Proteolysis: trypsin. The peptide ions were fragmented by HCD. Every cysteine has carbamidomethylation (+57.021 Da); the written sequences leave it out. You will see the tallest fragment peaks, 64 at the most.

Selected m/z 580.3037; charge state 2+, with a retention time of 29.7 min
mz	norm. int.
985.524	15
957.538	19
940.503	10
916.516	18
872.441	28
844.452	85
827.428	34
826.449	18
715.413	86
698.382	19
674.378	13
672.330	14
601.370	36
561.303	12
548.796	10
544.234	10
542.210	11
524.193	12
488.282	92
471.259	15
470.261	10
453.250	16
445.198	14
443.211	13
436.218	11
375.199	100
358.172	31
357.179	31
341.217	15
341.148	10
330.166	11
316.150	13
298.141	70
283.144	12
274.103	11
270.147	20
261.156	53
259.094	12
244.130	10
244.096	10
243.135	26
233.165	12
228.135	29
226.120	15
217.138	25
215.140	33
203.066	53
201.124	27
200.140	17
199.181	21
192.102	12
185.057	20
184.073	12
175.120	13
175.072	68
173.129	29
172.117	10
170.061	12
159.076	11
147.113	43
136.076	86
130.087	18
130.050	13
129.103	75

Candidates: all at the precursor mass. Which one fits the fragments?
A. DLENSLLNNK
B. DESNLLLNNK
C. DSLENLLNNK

Choice C, DSLENLLNNK. Matched b and y ions: 6 for A, 6 for B and 12 for C.

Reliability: 0.99
Ions assigned: {"129.103": "y1-H2O", "130.087": "y1-NH3", "147.113": "y1", "173.129": "int SL-CO", "175.072": "a2", "185.057": "b2-H2O", "200.140": "int NL-CO", "201.124": "int SL", "203.066": "b2", "215.140": "int LE-CO", "228.135": "int NL", "243.135": "int LE", "244.130": "y2-NH3", "261.156": "y2", "298.141": "b3-H2O", "316.150": "b3", "330.166": "int SLE", "341.217": "int NLL", "357.179": "int LEN", "358.172": "y3-NH3", "375.199": "y3", "445.198": "b4", "470.261": "y8-H2O++", "471.259": "y4-NH3", "488.282": "y4", "542.210": "b5-NH3", "601.370": "y5", "672.330": "b6", "698.382": "y6-NH3", "715.413": "y6", "826.449": "y7-H2O", "827.428": "y7-NH3", "844.452": "y7", "940.503": "y8-NH3", "957.538": "y8"}